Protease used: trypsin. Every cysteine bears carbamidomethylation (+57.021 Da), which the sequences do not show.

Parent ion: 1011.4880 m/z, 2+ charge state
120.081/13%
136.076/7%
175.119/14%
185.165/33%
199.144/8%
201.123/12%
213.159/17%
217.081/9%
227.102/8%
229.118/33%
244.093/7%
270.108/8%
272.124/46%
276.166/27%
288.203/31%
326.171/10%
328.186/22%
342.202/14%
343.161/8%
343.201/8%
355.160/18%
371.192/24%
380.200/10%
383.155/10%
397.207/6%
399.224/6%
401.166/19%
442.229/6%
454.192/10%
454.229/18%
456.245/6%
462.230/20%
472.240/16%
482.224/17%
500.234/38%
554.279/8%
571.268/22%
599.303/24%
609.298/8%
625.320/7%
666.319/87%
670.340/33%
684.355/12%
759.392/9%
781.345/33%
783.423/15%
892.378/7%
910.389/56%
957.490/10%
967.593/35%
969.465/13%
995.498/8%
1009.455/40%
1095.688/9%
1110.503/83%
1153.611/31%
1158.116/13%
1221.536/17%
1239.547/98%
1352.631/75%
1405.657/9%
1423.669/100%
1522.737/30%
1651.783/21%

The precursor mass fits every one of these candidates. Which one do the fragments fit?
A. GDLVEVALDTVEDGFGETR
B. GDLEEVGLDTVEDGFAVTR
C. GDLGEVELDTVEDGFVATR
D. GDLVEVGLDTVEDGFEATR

A. Ion types: b and y; matched: 10 for A, 2 for B, 4 for C and 6 for D.

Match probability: 95%
Peak annotations: 120.08 -> F immonium | 175.12 -> y1 | 276.17 -> y2 | 328.19 -> int. DLV | 342.20 -> int. LVE | 399.22 -> int. VEVA | 401.17 -> int. VEDG | 462.23 -> y4 | 609.30 -> y5 | 666.32 -> y6 | 684.36 -> b7 | 781.35 -> y7 | 892.38 -> y8-18 | 910.39 -> y8 | 995.50 -> b10-18 | 1009.46 -> y9 | 1110.50 -> y10